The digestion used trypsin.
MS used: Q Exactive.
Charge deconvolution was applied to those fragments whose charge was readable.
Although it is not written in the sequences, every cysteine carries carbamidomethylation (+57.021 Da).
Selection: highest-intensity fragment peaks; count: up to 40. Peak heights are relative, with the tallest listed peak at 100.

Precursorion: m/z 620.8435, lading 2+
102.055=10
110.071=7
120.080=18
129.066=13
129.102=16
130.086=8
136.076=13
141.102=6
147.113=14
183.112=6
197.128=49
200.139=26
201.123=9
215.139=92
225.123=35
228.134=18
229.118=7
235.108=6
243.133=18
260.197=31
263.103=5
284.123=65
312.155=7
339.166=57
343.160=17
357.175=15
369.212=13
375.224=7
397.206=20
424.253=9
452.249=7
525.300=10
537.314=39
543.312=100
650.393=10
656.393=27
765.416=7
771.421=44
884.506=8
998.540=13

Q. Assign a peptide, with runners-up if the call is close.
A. EINIDIPADLK
ID confidence: firm
Other candidates: n/a

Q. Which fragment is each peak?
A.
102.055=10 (a1)
110.071=7 (unknown)
120.080=18 (unknown)
129.066=13 (unknown)
129.102=16 (y1-H2O)
130.086=8 (y1-NH3)
136.076=13 (unknown)
141.102=6 (unknown)
147.113=14 (y1)
183.112=6 (unknown)
197.128=49 (unknown)
200.139=26 (IN-CO internal)
201.123=9 (ID-CO internal)
215.139=92 (a2)
225.123=35 (b2-H2O)
228.134=18 (IN internal)
229.118=7 (ID internal)
235.108=6 (unknown)
243.133=18 (b2)
260.197=31 (y2)
263.103=5 (unknown)
284.123=65 (PAD internal)
312.155=7 (unknown)
339.166=57 (b3-H2O)
343.160=17 (NID internal)
357.175=15 (b3)
369.212=13 (unknown)
375.224=7 (y3)
397.206=20 (DIPA internal)
424.253=9 (unknown)
452.249=7 (b4-H2O)
525.300=10 (y5-H2O)
537.314=39 (unknown)
543.312=100 (y5)
650.393=10 (unknown)
656.393=27 (y6)
765.416=7 (unknown)
771.421=44 (y7)
884.506=8 (y8)
998.540=13 (y9)

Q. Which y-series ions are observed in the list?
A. y1, y2, y3, y5, y6, y7, y8 and y9.

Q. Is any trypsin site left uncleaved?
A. No missed sites.

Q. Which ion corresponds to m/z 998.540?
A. Peak m/z 998.540 -> y9: the last 9 residues (NIDIPADLK), charge 1+.